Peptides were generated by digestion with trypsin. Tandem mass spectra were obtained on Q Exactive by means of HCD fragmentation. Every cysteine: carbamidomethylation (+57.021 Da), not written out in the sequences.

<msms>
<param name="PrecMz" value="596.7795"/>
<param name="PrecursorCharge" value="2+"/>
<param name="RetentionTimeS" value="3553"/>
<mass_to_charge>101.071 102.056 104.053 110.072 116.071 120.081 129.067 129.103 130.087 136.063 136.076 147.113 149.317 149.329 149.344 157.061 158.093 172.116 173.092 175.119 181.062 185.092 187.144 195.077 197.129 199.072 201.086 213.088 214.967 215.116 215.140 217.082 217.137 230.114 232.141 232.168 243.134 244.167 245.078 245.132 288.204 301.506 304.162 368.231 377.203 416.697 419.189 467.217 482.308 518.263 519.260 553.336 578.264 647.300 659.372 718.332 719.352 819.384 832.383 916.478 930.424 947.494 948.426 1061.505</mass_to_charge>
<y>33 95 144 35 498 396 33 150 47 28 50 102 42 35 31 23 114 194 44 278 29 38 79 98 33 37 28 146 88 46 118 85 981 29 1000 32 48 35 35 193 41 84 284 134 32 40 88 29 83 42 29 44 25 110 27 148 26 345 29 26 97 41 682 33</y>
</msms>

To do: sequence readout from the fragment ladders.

The precursor, m/z 596.7795 with charge state 2+, has neutral mass 1191.544 Da.

y series, C-terminal residue first, counted from water plus a proton (19.018):
y1 175.119: +156.101 = R
y2 304.162: +129.043 = E
y3 419.189: +115.027 = D
y5 647.300: +228.111 = possibly D + L/I, or E + V, or M + P (order not shown)
y6 718.332: +71.032 = A
y7 819.384: +101.052 = T
y8 948.426: +129.042 = E
y9 1061.505: +113.079 = L/I
Remainder from the last y ion to MH+: 131.05 = M

Combined: MLETA[gap 228.111]DER. These steps give only the mass of each gap. L stands for leucine or isoleucine, which have the same mass.

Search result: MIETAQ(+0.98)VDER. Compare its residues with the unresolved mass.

228.111 Da is Q(+0.98)V, whose residues add up to 228.111.
The peptide's calculated mass is 1191.544 Da.

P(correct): 99%
Assigned peaks: {"102.06": "imm(E)", "104.05": "imm(M)", "158.09": "y1-NH3", "173.09": "internal-TA", "175.12": "y1", "201.09": "internal-AQ(+0.98)", "215.14": "internal-IE-CO", "217.08": "internal-DE-CO", "217.14": "a2", "243.13": "internal-IE", "245.08": "internal-DE", "245.13": "b2", "304.16": "y2", "419.19": "y3", "647.30": "y5", "718.33": "y6", "819.38": "y7", "930.42": "y8-H2O", "948.43": "y8", "1061.51": "y9"}